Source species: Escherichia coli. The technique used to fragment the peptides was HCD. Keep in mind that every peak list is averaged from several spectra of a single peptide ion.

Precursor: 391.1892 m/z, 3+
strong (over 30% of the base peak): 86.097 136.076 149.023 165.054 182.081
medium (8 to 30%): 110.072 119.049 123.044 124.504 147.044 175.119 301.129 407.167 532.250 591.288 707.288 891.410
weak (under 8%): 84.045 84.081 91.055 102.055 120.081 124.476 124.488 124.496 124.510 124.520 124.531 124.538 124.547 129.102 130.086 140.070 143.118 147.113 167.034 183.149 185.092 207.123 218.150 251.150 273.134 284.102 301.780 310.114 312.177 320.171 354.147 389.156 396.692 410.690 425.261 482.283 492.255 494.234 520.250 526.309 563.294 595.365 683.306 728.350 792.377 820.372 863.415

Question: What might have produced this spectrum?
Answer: {"YHPHGDLAVY": "very high"}

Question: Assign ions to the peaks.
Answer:
182.081 y1
301.129 b2
707.288 b6
354.147 b6^2
820.372 b7
410.690 b7^2
891.410 b8
273.134 a2
792.377 a7
863.415 a8
310.114 int HGD
407.167 int PHGD
520.250 int PHGDL
591.288 int PHGDLA
86.097 Imm-L/I
110.072 Imm-H
136.076 Imm-Y